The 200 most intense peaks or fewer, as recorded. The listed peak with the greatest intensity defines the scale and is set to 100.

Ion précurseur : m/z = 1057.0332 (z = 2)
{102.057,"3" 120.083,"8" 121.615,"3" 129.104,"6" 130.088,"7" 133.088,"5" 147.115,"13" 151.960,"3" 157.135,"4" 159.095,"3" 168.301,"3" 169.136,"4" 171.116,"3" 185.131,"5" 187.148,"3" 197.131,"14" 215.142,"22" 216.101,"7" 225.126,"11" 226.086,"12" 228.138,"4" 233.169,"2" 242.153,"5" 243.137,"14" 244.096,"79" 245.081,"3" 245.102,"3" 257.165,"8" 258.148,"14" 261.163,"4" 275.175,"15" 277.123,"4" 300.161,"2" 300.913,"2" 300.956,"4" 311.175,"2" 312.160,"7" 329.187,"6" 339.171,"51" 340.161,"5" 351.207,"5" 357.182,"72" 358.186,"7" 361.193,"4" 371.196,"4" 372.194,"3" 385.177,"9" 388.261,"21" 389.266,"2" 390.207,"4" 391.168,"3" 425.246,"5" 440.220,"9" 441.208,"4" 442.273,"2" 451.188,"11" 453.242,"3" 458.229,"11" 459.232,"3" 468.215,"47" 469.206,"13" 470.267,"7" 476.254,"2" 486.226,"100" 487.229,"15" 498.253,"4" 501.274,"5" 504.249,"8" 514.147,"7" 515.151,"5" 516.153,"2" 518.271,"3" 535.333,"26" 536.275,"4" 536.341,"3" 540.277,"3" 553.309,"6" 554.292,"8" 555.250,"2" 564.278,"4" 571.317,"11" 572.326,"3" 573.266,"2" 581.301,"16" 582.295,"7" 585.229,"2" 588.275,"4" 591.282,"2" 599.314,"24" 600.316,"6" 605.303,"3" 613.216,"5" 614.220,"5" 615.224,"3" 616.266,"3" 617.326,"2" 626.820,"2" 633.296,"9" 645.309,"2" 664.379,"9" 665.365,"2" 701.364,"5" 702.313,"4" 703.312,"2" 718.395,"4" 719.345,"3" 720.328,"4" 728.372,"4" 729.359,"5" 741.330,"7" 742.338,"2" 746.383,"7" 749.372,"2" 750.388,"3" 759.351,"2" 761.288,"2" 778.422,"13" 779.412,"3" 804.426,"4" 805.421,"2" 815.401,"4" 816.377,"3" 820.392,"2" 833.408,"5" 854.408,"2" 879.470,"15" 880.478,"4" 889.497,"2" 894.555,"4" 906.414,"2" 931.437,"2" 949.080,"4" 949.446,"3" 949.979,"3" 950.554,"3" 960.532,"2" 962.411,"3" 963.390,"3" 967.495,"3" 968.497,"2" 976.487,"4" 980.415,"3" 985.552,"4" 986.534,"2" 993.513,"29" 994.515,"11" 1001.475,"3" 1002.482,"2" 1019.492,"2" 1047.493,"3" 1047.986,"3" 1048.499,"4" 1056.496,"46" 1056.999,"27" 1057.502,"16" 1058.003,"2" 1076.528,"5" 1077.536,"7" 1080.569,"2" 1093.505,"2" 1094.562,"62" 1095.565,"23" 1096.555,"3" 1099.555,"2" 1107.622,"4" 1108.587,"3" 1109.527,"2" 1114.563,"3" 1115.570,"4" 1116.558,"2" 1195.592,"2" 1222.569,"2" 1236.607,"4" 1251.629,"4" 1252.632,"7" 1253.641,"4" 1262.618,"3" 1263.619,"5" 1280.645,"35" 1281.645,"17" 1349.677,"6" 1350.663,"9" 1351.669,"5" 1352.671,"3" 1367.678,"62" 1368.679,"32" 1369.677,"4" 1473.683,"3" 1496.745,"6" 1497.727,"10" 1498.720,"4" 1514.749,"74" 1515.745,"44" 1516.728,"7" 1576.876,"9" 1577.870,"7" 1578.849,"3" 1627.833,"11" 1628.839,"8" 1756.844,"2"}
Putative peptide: EINEIFSWTNTNEFLQK
Assignment confidence: 0.99
Modifications: none
Molecular formula: C96H141N23O31
Error: +16.8 ppm
Bond coverage: 15 of 16
Measured neutral mass: 2112.052 Da
Ion assignments: 147.115 y1+, 275.175 y2+, 388.261 y3+, 535.333 y4+, 664.379 y5+, 778.422 y6+, 879.470 y7+, 993.513 y8+, 1094.562 y9+, 1280.645 y10+, 1367.678 y11+, 1514.749 y12+, 1627.833 y13+, 243.137 b2+, 357.182 b3+, 486.226 b4+, 599.314 b5+, 746.383 b6+, 833.408 b7+, 1019.492 b8+, 129.104 y1-H2O+, 130.088 y1-NH3+, 257.165 y2-H2O+, 258.148 y2-NH3+, 976.487 y8-NH3+, 1077.536 y9-NH3+, 1263.619 y10-NH3+, 1349.677 y11-H2O+, 1350.663 y11-NH3+, 1496.745 y12-H2O+, 1497.727 y12-NH3+, 225.126 b2-H2O+, 339.171 b3-H2O+, 468.215 b4-H2O+, 581.301 b5-H2O+, 728.372 b6-H2O+, 729.359 b6-NH3+, 815.401 b7-H2O+, 102.057 a1+, 215.142 a2+, 329.187 a3+, 458.229 a4+, 571.317 a5+, 805.421 a7+, 216.101 int(TN), 226.086 int(NE-H2O), 228.138 int(IN), 233.169 int(IF-CO), 242.153 int(LQ), 244.096 int(NE), 261.163 int(IF), 277.123 int(EF), 372.194 int(EIF-H2O), 390.207 int(EIF), 391.168 int(NEF), 470.267 int(INEI), 504.249 int(NEIF), 518.271 int(EFLQ), 120.083 immonium F, 159.095 immonium W, 245.102 int(NE) iso1, 358.186 b3+ iso1, 389.266 y3+ iso1, 459.232 a4+ iso1, 487.229 b4+ iso1, 536.341 y4+ iso1, 572.326 a5+ iso1, 600.316 b5+ iso1, 880.478 y7+ iso1, 994.515 y8+ iso1, 1095.565 y9+ iso1, 1281.645 y10+ iso1, 1351.669 y11-NH3+ iso1, 1352.671 y11-NH3+ iso2, 1368.679 y11+ iso1, 1369.677 y11+ iso2, 1498.720 y12-NH3+ iso1, 1515.745 y12+ iso1, 1628.839 y13+ iso1

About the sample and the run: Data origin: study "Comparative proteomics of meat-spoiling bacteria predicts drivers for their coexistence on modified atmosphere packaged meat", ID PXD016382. Conditions of this sample: material: bacterial cells; medium: meat simulation medium; time: exponential growth phase. Protease: trypsin. Tandem mass spectra were obtained on Q Exactive HF-X by means of HCD fragmentation.